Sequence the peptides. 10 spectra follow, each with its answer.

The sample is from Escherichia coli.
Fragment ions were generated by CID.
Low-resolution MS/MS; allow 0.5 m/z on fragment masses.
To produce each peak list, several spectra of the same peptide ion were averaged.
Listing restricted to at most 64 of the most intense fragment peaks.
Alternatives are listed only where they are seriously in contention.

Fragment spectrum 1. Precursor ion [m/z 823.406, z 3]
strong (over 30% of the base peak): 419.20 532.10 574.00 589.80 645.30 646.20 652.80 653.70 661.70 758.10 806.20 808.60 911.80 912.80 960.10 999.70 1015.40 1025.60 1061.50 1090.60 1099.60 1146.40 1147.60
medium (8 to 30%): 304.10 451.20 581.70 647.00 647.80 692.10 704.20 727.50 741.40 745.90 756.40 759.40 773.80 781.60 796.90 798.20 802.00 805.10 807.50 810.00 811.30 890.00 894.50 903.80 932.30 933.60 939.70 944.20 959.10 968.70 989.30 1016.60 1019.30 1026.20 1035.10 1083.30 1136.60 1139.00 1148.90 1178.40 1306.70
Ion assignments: y2 (304.10); y3 (419.20); y4 (532.10); y5 (645.30); y6 (758.10); y9 (1146.40); y9++ (574.00); y10 (1306.70); y11++ (704.20); y14++ (911.80); b4 (451.20); b8 (932.30); b9 (1061.50); b10++ (581.70); b11++ (661.70); b15++ (912.80); b17++ (1025.60); b18++ (1083.30); y6-NH3 (741.40); b11-H2O++ (652.80)
Rank 1: ANHQPVWVETC(+57.02)PQYLLLDER
Estimated probability: 99%
Bond coverage: 11 of 19; Protein match: D-phenylhydantoinase (hyuA, Q46806); Position in protein: 254-273

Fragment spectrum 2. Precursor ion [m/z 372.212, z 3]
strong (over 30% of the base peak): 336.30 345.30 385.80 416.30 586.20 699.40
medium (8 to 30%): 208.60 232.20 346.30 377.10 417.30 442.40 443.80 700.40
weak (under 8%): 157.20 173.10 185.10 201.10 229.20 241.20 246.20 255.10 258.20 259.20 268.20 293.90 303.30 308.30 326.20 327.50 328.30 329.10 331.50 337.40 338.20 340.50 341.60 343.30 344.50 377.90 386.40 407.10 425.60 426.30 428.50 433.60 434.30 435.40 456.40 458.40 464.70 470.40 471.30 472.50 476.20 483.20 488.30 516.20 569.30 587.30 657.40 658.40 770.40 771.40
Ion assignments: y2 (232.20); y3 (345.30); y4 (416.30); y4++ (208.60); y8++ (443.80); b2 (229.20); b5 (586.20); b6 (699.40); b7 (770.40); b7++ (385.80); b8++ (442.40); b7-H2O++ or b7-NH3++ (377.10); y4 M+1 (417.30); b5 M+1 (587.30); b6 M+1 (700.40); b7 M+1 (771.40)
Rank 1: DLKDNIALGR
Estimated probability: 99%
Bond coverage: 5 of 9; Protein match: Chain length determinant protein (wzzB, P76372); Position in protein: 166-175

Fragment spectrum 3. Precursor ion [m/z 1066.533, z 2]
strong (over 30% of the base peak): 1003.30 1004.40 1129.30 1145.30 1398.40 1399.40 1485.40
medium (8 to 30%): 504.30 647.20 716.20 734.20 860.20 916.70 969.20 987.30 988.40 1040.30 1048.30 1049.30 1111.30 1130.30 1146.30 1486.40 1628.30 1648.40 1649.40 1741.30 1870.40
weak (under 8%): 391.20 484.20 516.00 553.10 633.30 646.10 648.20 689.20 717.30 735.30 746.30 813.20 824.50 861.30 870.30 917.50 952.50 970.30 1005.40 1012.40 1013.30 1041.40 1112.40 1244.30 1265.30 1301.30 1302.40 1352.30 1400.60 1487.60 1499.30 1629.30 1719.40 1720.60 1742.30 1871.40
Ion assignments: y4 (504.30); y5 (633.30); y6 (746.30); y8 (1003.30); y10 (1145.30); y11 (1244.30); y12 (1301.30); y13 (1398.40); y14 (1485.40); y15 (1648.40); y16 (1719.40); y17++ (916.70); y18++ (952.50); b5 (484.20); b6 (647.20); b7 (734.20); b10 (987.30); b12 (1129.30); b16 (1628.30); b7-H2O (716.20); b8-H2O (813.20); b9-H2O (870.30); b10-H2O (969.20); b11-H2O (1040.30); b12-H2O (1111.30); a9 or y16++ (860.20); b6 M+1 (648.20); b7-H2O M+1 (717.30); b7 M+1 (735.30); b10-H2O M+1 (970.30); b10 M+1 (988.40); y8 M+1 (1004.40); b11-H2O M+1 (1041.40); b12-H2O M+1 (1112.40); b12 M+1 (1130.30); y10 M+1 (1146.30); y12 M+1 (1302.40); y13 M+1 (1399.40); y14 M+1 (1486.40); b16 M+1 (1629.30); y15 M+1 (1649.40); y16 M+1 (1720.60)
Rank 1: DLALAYSPGVAAPC(+57.02)LEIEKD
Estimated probability: 99%
Bond coverage: 13 of 19; Protein match: NADP-dependent malic enzyme (maeB, P76558); Position in protein: 34-53

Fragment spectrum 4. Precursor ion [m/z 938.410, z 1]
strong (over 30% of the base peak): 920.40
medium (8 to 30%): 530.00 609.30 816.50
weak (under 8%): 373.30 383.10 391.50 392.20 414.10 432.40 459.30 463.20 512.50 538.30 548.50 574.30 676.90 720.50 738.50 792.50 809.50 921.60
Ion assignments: y5 (609.30); y6 (738.50); p-H2O (920.40)
Rank 1: EAEAFEDK
Estimated probability: 99%
Bond coverage: 2 of 7; Protein match: Tol-Pal system protein TolQ (tolQ, P0ABU9); Position in protein: 48-55

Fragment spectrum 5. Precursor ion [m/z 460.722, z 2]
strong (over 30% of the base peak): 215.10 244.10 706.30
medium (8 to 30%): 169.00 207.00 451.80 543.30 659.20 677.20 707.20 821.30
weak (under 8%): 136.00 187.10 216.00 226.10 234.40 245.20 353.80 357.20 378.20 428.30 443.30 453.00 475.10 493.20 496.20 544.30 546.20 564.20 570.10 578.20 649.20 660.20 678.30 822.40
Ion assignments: y2 (215.10); y3 (378.20); y5 (564.20); y6 (677.20); b2 (187.10); b3 (244.10); b4 (357.20); b6 (543.30); b7 (706.30); b2-H2O (169.00); b3-H2O (226.10); p-H2O++ (451.80); b6 M+1 (544.30); b7 M+1 (707.20)
Rank 1: EGGIDAYPV
Estimated probability: 95%
Bond coverage: 5 of 8; Protein match: D-alanine--D-alanine ligase B (ddlB, P07862); Position in protein: 32-40

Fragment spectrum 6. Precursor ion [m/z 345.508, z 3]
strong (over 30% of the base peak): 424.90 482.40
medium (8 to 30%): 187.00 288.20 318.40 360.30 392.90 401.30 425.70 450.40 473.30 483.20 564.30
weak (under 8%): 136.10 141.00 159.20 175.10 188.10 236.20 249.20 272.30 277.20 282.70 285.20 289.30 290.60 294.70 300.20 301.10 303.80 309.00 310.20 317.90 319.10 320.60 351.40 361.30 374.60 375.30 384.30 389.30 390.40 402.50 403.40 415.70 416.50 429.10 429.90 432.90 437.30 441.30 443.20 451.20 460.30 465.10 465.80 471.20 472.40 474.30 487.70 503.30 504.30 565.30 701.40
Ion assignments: y1 (175.10); y2 (288.20); y3 (401.30); y4 (564.30); y4++ (282.70); y5 (701.40); y5++ (351.40); y6++ (424.90); y7++ (482.40); b2 (187.00); b4 (471.20); y3-NH3 (384.30); y7-H2O++ (473.30); b4 M+1 (472.40); y4 M+1 (565.30)
Rank 1: ADM(+15.99)HYIIR
Estimated probability: 99%
Bond coverage: 7 of 7; Protein match: Peptidase T (pepT, P29745); Position in protein: 273-280

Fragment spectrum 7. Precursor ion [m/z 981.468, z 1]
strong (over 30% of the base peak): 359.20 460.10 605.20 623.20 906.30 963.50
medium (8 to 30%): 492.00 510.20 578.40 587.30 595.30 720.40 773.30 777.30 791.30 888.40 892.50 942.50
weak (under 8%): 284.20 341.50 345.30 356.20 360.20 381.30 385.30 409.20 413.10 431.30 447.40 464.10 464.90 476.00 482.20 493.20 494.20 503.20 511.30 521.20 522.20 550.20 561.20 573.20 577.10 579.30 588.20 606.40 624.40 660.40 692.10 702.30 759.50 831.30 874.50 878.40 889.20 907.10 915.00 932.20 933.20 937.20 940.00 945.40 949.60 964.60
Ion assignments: y4 (359.20); y5 (460.10); y8 (777.30); b6 (623.20); b7 (720.40); b8 (791.30); b9 (906.30); b6-H2O (605.20); b8-H2O (773.30); b9-H2O (888.40); a6 (595.30); p-H2O (963.50); y4 M+1 (360.20)
Rank 1: GFGFITPADG
Estimated probability: 99%
Bond coverage: 6 of 9; Protein match: Cold shock-like protein CspC (cspC, P0A9Y6); Position in protein: 16-25

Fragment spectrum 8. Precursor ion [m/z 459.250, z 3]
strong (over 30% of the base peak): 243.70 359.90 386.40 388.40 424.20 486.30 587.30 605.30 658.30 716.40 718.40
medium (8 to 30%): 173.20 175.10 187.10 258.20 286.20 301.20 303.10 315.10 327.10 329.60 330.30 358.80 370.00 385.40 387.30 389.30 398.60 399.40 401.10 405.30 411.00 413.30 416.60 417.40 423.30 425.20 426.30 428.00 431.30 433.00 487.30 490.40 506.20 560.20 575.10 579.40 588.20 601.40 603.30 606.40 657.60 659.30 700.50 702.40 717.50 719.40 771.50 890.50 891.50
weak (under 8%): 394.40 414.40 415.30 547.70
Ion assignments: y1 (175.10); y3 (389.30); y4 (486.30); y4++ (243.70); y5++ (301.20); y6 (658.30); y6++ (329.60); y7 (771.50); y7++ (386.40); b4 (506.20); b5 (605.30); b6 (718.40); b6++ (359.90); b7++ (388.40); b8 (890.50); b5-H2O (587.30); b2 or y2-H2O (258.20); y5 or b11++ (601.40); y4 M+1 (487.30); b5-H2O M+1 (588.20); b5 M+1 (606.40); y6 M+1 (659.30); b6 M+1 (719.40)
Rank 1: AWFTVLGDPLTR
Estimated probability: 99%
Bond coverage: 7 of 11; Protein match: Macrolide export protein MacA (macA, P75830); Position in protein: 243-254

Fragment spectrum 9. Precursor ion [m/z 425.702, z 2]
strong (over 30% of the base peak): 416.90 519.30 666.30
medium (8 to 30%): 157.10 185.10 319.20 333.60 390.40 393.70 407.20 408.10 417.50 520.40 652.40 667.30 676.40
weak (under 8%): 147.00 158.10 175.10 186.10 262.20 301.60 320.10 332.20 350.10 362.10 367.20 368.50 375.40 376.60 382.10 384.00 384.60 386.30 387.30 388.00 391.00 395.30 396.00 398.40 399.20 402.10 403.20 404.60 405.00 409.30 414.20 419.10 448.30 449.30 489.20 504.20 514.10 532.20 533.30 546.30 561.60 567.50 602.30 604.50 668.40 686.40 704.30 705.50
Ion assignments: y1 (147.00); y3 (319.20); y4 (448.30); y5 (519.30); y6 (666.30); y6++ (333.60); y7++ (390.40); b2 (185.10); b3 (332.20); b4 (403.20); b5 (532.20); b7 (704.30); b7-H2O (686.40); a2 (157.10); p-H2O++ (416.90); p-NH3++ (417.50); y4 M+1 (449.30); y5 M+1 (520.40); b5 M+1 (533.30); y6 M+1 (667.30)
Rank 1: ALM(+15.99)AEGDK
Estimated probability: 99%
Bond coverage: 6 of 7; Protein match: Acetyl-coenzyme A synthetase (acs, P27550); Position in protein: 363-370

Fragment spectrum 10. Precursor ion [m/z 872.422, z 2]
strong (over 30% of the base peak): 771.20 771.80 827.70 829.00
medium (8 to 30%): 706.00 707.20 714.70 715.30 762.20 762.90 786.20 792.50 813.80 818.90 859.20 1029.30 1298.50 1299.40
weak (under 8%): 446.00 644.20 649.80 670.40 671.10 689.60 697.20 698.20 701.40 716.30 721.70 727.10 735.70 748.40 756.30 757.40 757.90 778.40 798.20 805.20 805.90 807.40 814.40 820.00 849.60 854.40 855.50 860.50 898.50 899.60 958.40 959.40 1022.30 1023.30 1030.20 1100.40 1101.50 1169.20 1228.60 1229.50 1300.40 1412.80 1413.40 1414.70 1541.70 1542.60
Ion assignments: y4 (446.00); y7 (859.20); y8 (958.40); y9 (1029.30); y10 (1100.40); y14++ (714.70); b7 (644.20); b9 (786.20); b11 (1022.30); b13 (1298.50); b14 (1413.40); b14++ (707.20); b8-H2O (697.20); b16-H2O++ (818.90); y15-H2O++ or b15-H2O++ (762.20); y15++ or b15++ (771.20); b16++ or y16-H2O++ (827.70); b8-H2O M+1 (698.20); y8 M+1 (959.40); b11 M+1 (1023.30); y9 M+1 (1030.20); y10 M+1 (1101.50)
Rank 1: AMIEAGAAAVHFEDQLA
Estimated probability: 99%
Bond coverage: 8 of 16; Protein match: Isocitrate lyase (aceA, P0A9G6); Position in protein: 174-190